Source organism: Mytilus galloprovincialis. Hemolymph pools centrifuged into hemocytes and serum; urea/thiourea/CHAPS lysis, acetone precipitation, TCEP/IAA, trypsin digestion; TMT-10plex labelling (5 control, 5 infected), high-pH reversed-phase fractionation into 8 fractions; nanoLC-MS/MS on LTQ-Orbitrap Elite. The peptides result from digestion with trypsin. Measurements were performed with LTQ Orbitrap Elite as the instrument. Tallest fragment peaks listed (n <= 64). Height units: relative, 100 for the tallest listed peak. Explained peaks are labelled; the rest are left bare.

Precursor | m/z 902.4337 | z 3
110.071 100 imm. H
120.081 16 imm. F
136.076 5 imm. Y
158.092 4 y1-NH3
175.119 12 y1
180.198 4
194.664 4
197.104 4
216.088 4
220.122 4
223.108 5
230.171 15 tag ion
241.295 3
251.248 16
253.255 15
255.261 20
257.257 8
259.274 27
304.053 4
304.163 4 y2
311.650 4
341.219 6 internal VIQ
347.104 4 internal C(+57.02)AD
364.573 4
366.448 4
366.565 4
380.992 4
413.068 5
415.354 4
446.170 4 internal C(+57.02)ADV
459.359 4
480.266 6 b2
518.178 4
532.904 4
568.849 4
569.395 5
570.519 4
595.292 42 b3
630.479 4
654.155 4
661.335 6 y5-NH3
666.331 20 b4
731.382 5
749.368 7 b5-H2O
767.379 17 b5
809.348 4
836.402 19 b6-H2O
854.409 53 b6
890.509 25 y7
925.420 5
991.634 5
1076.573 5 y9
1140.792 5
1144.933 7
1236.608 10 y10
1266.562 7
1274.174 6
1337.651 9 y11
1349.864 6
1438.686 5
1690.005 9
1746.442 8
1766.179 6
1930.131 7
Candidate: (+229.16)-SYDATSHFETTC(+57.02)ADVIQVFER [near certain]
Chemical formula: C115[13C]4H178N29[15N]O40S
Calculated monoisotopic mass: 2704.2642 Da
Matched intensity: 60%
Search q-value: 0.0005
Organism: Mytilus galloprovincialis
Observed mass: 2704.279 Da